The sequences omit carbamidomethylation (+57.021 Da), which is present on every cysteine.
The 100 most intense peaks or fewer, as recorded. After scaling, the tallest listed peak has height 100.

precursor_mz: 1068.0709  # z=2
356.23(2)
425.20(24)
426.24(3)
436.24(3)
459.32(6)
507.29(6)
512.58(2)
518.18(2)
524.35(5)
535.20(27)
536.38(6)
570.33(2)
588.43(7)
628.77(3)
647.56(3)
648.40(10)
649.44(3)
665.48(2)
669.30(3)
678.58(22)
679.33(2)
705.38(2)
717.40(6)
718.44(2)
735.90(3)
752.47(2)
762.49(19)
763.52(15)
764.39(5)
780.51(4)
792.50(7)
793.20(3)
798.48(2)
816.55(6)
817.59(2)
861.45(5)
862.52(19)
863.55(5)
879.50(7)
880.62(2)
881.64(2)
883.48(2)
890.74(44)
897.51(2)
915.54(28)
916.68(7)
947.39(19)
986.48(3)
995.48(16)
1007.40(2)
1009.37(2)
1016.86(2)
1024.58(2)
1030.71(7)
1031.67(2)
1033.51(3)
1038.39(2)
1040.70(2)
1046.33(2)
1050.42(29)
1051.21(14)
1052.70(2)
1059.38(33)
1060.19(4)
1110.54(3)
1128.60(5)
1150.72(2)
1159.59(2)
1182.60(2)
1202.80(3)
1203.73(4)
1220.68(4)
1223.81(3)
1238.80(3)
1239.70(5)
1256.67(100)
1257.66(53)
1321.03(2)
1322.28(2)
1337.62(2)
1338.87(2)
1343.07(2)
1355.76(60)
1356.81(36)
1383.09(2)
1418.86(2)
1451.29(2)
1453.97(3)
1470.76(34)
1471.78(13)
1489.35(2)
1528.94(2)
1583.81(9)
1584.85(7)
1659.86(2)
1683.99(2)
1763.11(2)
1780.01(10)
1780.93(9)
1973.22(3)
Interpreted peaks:
b(3): 356.23
a(4): 425.20
b(4)-NH3: 436.24
y(4): 459.32
a(5): 524.35
b(5)-NH3: 535.20
b(5)-NH3+i: 536.38
y(5): 588.43
y(11)²⁺: 628.77
b(6)-NH3: 648.40
b(6)-NH3+i: 649.44
y(12)²⁺: 678.58
y(6): 717.40
y(6)+i: 718.44
y(13)²⁺: 735.90
b(7)-H2O: 762.49
b(7): 780.51
y(14)²⁺: 792.50
y(7): 816.55
y(7)+i: 817.59
b(8)-H2O: 861.45
b(8)-NH3: 862.52
b(8)-NH3+i: 863.55
b(8): 879.50
b(8)+i: 880.62
y(16)²⁺: 890.74
y(8): 915.54
y(8)+i: 916.68
y(17)²⁺: 947.39
y(9): 1030.71
y(9)+i: 1031.67
precursor-H2O²⁺: 1059.38
y(10): 1159.59
b(11)-NH3: 1203.73
b(11): 1220.68
y(11)-H2O: 1238.80
y(11)-NH3: 1239.70
y(11): 1256.67
y(11)+i: 1257.66
y(12): 1355.76
y(12)+i: 1356.81
b(13): 1418.86
y(13): 1470.76
y(13)+i: 1471.78
y(14): 1583.81
y(14)+i: 1584.85
b(15)-NH3: 1659.86
y(16): 1780.01
y(16)+i: 1780.93
Candidate sequences: {"QNLPVLDVPEDVVEEGVRK": "99%"}
PTMs: none | Chemical formula: C93H155N25O32 | Calculated mass: 2134.1270 Da | Backbone bonds with an ion: 13 of 18 | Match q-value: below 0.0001 | Protein's organism: Staphylococcus aureus | Stretches of unproven order: Q1-N2, P4-V5, G16-K19

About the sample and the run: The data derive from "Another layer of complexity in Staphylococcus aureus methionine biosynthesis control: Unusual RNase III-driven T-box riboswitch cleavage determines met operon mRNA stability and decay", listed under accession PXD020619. Sample source (organism): Staphylococcus aureus subsp. aureus str. Newman. The sample: strain: Newman; material: cells; medium: chemically defined medium without methionine; treatment: methionine addition after methionine deprivation; dose: 10 mM methionine; time: 240 min after methionine addition; method: Orbitrap Elite, label-free. The protease here was trypsin. Precursor fragmentation: CID. Expect fragment mass errors of up to 0.5 m/z.